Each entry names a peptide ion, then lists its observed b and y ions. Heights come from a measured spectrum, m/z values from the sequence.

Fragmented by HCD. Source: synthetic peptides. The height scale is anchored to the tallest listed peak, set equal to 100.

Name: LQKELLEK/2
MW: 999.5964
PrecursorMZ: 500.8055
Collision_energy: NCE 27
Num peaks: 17
147.113 14 y1
242.150 44 b2
276.155 8 y2
363.231 1 b6²⁺
370.245 1 b3
380.234 6 y6²⁺
389.239 6 y3
427.753 1 b7²⁺
444.263 20 y7²⁺
499.287 4 b4
502.324 8 y4
612.372 4 b5
631.366 23 y5
725.456 5 b6
759.461 100 y6
854.498 6 b7
887.520 10 y7

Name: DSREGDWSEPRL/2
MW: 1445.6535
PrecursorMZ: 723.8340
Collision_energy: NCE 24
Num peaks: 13
132.102 1 y1
359.167 2 b3
385.256 42 y3
514.298 1 y4
545.231 2 b5
622.805 1 y10²⁺
658.287 6 b11²⁺
660.258 27 b6
666.321 100 y11²⁺
787.410 27 y6
959.458 2 y8
1062.412 27 b9
1088.501 2 y9

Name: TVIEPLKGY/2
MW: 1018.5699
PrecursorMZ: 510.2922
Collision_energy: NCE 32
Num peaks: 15
182.081 6 y1
201.123 60 b2
239.103 3 y2
289.171 12 y5²⁺
314.207 8 b3
367.198 39 y3
410.234 1 y7²⁺
443.250 2 b4
480.282 5 y4
540.303 1 b5
577.334 100 y5
706.377 15 y6
819.461 25 y7
838.503 1 b8
918.529 1 y8

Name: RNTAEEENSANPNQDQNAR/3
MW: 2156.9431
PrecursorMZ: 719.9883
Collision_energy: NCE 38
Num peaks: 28
175.119 15 y1
246.156 9 y2
271.151 5 b2
360.199 11 y3
366.175 1 y6²⁺
372.199 7 b3
415.686 2 b7²⁺
423.197 1 y7²⁺
443.236 21 b4
471.723 20 y8²⁺
488.258 46 y4
516.223 9 b9²⁺
572.279 43 b5
603.284 26 y5
657.289 5 b12²⁺
701.321 49 b6
714.311 13 b13²⁺
731.343 33 y6
830.364 50 b7
845.386 33 y7
942.439 100 y8
944.407 30 b8
1031.439 13 b9
1056.482 29 y9
1102.476 18 b10
1127.519 6 y10
1214.551 2 y11
1216.519 23 b11

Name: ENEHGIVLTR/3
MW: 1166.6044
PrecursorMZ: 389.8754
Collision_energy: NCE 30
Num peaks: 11
175.119 22 y1
276.167 26 y2
389.251 100 y3
398.245 8 y7²⁺
488.319 26 y4
519.788 1 y9²⁺
567.216 3 b5
601.403 3 y5
658.425 13 y6
680.300 1 b6
795.484 1 y7